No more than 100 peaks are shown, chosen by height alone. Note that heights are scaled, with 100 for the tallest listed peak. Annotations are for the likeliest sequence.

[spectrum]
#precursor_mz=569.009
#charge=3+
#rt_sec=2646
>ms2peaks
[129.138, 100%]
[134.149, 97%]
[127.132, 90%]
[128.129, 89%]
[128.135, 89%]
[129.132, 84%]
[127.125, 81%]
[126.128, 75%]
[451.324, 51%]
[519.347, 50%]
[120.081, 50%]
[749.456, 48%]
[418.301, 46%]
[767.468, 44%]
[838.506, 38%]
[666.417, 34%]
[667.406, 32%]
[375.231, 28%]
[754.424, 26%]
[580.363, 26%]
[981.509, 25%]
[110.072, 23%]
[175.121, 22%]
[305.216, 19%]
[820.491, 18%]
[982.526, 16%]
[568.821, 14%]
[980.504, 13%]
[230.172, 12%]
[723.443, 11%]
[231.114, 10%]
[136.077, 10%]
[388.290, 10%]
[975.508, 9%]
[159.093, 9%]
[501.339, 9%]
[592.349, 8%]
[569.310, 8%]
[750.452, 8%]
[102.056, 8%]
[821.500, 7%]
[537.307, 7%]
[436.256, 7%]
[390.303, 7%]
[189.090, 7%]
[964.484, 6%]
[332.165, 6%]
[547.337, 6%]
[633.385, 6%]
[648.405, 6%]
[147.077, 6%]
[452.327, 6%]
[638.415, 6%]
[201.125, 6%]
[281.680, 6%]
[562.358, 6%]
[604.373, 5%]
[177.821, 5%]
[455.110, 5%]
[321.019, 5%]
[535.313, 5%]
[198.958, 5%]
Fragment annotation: Imm-E at 102.06 | Imm-F at 120.08 | reporter at 126.13 | reporter at 127.13 | reporter at 127.13 | reporter at 128.13 | reporter at 128.14 | reporter at 129.13 | reporter at 129.14 | reporter at 134.15 | int(LS) at 201.13 | y2-18(2+) at 281.68 | tag ion at 305.22 | a1 at 390.30 | b1 at 418.30 | y1 at 451.32 | y1 13C at 452.33 | b2-18 at 501.34 | b2 at 519.35 | y2-18 at 562.36 | y2 at 580.36 | a3 at 638.42 | b3-18 at 648.41 | b3 at 666.42 | y3 at 667.41 | b4-18 at 749.46 | b4-18 13C at 750.45 | y4 at 754.42 | b4 at 767.47 | b5-18 at 820.49 | b5-18 13C at 821.50 | b5 at 838.51
Possible sequences:
- (+304.21)-ITFTALSSEK(+304.21), high
Formula: C65[13C]14H131N13[15N]4O23
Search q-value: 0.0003
Source protein: Forkhead box protein K2 (Foxk2, Q3UCQ1)
Position in protein: 143-152
Order taken from the database: none

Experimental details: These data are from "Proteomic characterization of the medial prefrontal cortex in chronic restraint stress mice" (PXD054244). Sampled organism(s): Mus musculus. Sample details: material: medial prefrontal cortex. Peptides were generated by digestion with trypsin. The mass spectrometer used for acquisition was Orbitrap Fusion Lumos.